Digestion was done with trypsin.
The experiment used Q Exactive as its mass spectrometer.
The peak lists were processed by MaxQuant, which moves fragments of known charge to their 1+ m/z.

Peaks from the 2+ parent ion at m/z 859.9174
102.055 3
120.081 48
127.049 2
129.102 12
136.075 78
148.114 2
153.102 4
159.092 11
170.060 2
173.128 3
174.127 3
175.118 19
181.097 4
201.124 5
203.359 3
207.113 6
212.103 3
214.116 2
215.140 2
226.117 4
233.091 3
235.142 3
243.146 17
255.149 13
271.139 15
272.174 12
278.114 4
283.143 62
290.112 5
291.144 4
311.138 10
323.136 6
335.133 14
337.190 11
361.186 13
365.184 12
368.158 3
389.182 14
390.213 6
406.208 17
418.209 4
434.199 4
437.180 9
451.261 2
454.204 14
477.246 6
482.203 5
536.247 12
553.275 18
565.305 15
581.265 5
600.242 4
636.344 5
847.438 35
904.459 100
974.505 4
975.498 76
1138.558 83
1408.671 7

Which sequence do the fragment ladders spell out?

The precursor sits at m/z 859.9174 with charge 2+, so the neutral mass is 1717.820 Da.

y series read C-terminus first; origin at water plus a proton (19.018):
y1 175.118: +156.100 = R
y3 451.261: +276.143 = a gap that fits L/I + Y (order open)
y ion 565.305: +114.044 = maybe N, or G + G
y ion 636.344: +71.039 = A
y ion 847.438: +211.094 = a gap that fits N + P (order open)
y ion 904.459: +57.021 = G
y ion 975.498: +71.039 = A
y ion 1138.558: +163.060 = Y
What remains between the final y ion and the whole peptide (MH+)? 580.27 = a gap that this step does not resolve

b series read N-terminus first; origin at a proton (1.007):
b2 311.138: +310.131 = a gap that fits F + Y (order open)
b3 368.158: +57.020 = G
b ion 482.203: +114.045 = maybe N, or G + G
b ion 581.265: +99.062 = V

Partial sequence: [gap 310.131]G[gap 114.045]VYAG[gap 211.094]A[gap 114.044][gap 276.143]R.

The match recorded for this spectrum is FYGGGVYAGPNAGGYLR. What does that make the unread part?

The gap of 310.131 is FY, calculated 310.132.
The gap of 114.045 is GG, calculated 114.043.
The gap of 211.094 is PN, calculated 211.096.
The gap of 114.044 is GG, calculated 114.043.
The gap of 276.143 is YL, calculated 276.147.
The whole peptide comes to 1717.821 Da, against 1717.820 measured.

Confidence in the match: high, 99%
Annotation:
120.081,F immonium
136.075,Y immonium
175.118,y1
212.103,internal PN
214.116,internal GGV
226.117,internal AGP
271.139,internal GGGV
278.114,internal YGG
283.143,a2
311.138,b2
335.133,internal YGGG
368.158,b3
389.182,internal YAGP
451.261,y3
454.204,a5
482.203,b5
553.275,a6
565.305,y5
581.265,b6
636.344,y6
847.438,y8
904.459,y9
975.498,y10
1138.558,y11